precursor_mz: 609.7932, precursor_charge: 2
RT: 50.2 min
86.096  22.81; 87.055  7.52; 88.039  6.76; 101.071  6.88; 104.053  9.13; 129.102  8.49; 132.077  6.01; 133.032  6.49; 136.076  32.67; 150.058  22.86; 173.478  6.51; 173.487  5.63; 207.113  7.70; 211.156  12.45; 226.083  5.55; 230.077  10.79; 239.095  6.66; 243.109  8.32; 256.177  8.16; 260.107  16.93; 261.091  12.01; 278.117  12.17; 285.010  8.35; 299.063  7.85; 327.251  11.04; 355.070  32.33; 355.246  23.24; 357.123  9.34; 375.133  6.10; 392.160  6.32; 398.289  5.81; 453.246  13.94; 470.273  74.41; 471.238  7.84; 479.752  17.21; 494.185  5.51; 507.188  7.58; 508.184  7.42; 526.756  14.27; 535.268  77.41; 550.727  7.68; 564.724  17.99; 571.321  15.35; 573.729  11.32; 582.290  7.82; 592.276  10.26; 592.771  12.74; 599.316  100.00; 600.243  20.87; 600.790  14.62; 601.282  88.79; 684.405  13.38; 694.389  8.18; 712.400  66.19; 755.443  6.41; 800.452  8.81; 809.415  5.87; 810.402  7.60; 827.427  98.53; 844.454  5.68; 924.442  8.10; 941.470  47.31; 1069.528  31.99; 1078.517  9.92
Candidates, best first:
* RVVDELDNQM 0.99
Modified residues: none; Elemental formula: C49H83N15O19S; Calculated mass: 1217.5710 Da; Precursor mass error: +0.7 ppm; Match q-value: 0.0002; Source protein: Adenylate kinase isoenzyme 6 (AK6, Q9Y3D8); Organism: Homo sapiens
Ions assigned: 86.096 -> imm. L/I, 87.055 -> imm. N, 88.039 -> imm. D, 101.071 -> imm. Q, 104.053 -> imm. M, 150.058 -> y1, 230.077 -> int DN, 243.109 -> int NQ, 256.177 -> b2, 260.107 -> y2-H2O, 261.091 -> y2-NH3, 278.117 -> y2, 327.251 -> a3, 355.246 -> b3, 375.133 -> y3-NH3, 392.160 -> y3, 453.246 -> b4-NH3, 470.273 -> b4, 471.238 -> b8^2, 507.188 -> y4, 526.756 -> b9-NH3^2, 535.268 -> b9^2, 571.321 -> a5, 582.290 -> b5-NH3, 599.316 -> b5, 600.790 -> p-H2O^2, 601.282 -> p-NH3^2, 684.405 -> a6, 694.389 -> b6-H2O, 712.400 -> b6, 809.415 -> b7-H2O, 810.402 -> b7-NH3, 827.427 -> b7, 924.442 -> b8-NH3, 941.470 -> b8, 1069.528 -> b9

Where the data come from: Sample species: Homo sapiens. Sample conditions: run type: fraction series; strain: SK-N-MC expressing HLA-A*02:01; material: cells; health: Ewing sarcoma; treatment: interferon gamma; dose: 100 IU/mL; time: 24 h; extract: HLA class I peptides (bb7.2 immunoprecipitation); fraction: 5. No protease digestion was performed before the peptides were measured. Acquisition: HCD on Orbitrap Fusion.